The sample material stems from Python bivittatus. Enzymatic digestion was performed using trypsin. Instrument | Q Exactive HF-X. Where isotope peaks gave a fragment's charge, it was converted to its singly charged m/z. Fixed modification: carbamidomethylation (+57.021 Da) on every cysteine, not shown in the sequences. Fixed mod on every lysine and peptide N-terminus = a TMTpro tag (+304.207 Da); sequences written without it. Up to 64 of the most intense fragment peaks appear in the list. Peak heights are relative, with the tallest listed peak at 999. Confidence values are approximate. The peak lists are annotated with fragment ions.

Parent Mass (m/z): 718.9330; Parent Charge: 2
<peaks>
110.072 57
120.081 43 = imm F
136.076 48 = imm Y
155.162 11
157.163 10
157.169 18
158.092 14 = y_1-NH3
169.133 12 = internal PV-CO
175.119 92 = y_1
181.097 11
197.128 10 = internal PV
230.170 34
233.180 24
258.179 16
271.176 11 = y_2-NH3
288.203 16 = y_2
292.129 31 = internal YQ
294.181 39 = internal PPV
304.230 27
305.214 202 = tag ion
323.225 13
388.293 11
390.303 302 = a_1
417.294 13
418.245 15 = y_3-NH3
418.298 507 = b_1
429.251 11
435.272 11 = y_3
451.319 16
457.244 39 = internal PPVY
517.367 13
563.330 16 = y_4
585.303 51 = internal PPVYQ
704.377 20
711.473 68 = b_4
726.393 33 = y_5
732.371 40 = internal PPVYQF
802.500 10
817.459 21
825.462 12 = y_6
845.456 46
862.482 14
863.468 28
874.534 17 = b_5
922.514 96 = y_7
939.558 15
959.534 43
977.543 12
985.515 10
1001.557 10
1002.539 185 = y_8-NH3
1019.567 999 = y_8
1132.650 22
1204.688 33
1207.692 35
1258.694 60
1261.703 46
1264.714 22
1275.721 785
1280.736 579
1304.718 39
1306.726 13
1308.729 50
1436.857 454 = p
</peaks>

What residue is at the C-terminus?
Arginine (R)

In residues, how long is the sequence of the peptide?
Its length is 9 residues.

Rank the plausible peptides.
IPPVYQFLR
Certainty: 99%

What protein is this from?
von Willebrand factor A domain-containing protein 7-like (LOC112541839, A0A9F5J7N9), residues 739 to 747.